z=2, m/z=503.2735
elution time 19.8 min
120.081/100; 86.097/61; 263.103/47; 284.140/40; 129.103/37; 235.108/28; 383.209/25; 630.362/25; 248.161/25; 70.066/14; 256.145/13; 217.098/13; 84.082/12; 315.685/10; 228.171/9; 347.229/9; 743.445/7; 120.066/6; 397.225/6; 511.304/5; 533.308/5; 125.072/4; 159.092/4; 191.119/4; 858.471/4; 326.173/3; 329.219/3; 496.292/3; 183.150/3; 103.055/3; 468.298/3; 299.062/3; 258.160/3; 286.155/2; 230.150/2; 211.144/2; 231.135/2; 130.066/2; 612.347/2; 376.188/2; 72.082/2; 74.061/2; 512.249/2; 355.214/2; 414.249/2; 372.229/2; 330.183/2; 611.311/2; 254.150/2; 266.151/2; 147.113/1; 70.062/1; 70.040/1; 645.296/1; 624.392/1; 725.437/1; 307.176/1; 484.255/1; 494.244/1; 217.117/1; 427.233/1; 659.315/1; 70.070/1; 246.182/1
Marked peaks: 70.07 -> imm. P, 72.08 -> imm. V, 74.06 -> imm. T, 84.08 -> imm. K-NH3, 86.10 -> imm. L/I, 120.07 -> y1, 120.08 -> imm. F, 159.09 -> imm. W, 183.15 -> int. LP-CO, 211.14 -> int. LP, 228.17 -> int. VK, 230.15 -> y2-H2O, 231.14 -> y2-NH3, 235.11 -> a2, 248.16 -> y2, 256.15 -> int. PW-CO, 258.16 -> int. WV-CO, 263.10 -> b2, 284.14 -> int. PW, 286.16 -> int. WV, 315.69 -> y5^2+, 326.17 -> int. DLP, 329.22 -> y3-H2O, 347.23 -> y3, 372.23 -> y6^2+, 376.19 -> b3, 383.21 -> int. PWV, 397.23 -> int. LPW, 414.25 -> int. WVK, 496.29 -> int. LPWV, 511.30 -> int. PWVK, 512.25 -> int. DLPW, 533.31 -> y4, 612.35 -> y5-H2O, 630.36 -> y5, 659.32 -> b5, 725.44 -> y6-H2O, 743.45 -> y6, 858.47 -> y7
Likeliest peptide: FDLPWVKT (99%)
Modified residues: none
Precursor mass error: -0.7 ppm
Backbone bonds with an ion: 7 of 7
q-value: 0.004
Peptide ends: one end was not made by the enzyme

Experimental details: The sample: organism: none (cell-free translation system, Escherichia coli components); material: cell-free translation products (peptides). Proteolysis was carried out with trypsin. Fragment spectra were generated by HCD and measured on Q Exactive.